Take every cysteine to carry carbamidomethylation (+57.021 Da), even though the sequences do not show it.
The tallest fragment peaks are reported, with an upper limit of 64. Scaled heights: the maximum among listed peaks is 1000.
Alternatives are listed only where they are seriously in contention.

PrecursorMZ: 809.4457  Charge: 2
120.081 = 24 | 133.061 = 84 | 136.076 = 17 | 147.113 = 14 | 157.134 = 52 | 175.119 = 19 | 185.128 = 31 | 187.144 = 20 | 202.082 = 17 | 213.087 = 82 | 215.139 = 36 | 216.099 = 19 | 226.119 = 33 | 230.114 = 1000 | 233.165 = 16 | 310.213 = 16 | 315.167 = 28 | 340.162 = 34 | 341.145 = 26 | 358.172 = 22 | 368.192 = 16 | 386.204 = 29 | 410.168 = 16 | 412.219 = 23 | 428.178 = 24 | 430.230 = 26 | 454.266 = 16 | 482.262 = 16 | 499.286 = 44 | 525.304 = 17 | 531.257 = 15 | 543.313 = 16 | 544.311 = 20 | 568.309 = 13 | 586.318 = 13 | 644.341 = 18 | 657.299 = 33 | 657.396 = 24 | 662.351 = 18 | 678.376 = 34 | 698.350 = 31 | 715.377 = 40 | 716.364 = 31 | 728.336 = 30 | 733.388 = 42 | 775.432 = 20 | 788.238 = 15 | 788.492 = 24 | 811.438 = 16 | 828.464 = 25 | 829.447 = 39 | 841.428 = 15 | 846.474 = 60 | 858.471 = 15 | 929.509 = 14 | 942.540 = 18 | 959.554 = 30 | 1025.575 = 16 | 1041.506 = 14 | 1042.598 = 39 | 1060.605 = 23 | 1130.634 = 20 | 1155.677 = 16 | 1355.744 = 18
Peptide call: AISNLSFLLTLSQPN
Posterior probability: 99%
Modified residues: none; Elemental formula: C73H120N18O23; Explained intensity: 77%; Cleavages seen: 11 of 14; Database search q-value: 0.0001; Protein: Slr8022 protein (slr8022, Q6ZE70); Protein positions: 97-111; Species: Synechocystis sp.
Ions assigned: 133.061 y1, 230.114 y2, 358.172 y3, 185.128 b2, 386.204 b4, 499.286 b5, 586.318 b6, 733.388 b7, 846.474 b8, 959.554 b9, 1060.605 b10, 213.087 y2-NH3, 340.162 y3-H2O, 341.145 y3-NH3, 428.178 y4-NH3, 368.192 b4-H2O, 482.262 b5-NH3, 568.309 b6-H2O, 715.377 b7-H2O, 716.364 b7-NH3, 828.464 b8-H2O, 829.447 b8-NH3, 1042.598 b10-H2O, 1155.677 b11-H2O, 157.134 a2, 187.144 internal LT-CO, 202.082 internal SN, 215.139 internal LT, 216.099 internal SQ, 226.119 internal QP, 315.167 internal ISN, 430.230 internal TLSQ, 120.081 F immonium

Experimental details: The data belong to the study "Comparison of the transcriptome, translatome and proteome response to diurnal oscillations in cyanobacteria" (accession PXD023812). The sample originates from Synechocystis sp. PCC 6803 substr. GT-I. The sample: strain: PCC 6803 substrain GT-I; material: cells; medium: BG-11; setting: turbidostat photobioreactor, artificial day-night light regime, 7% CO2. Peptides were produced with trypsin as the protease. Which instrument and fragmentation? Q Exactive HF and HCD.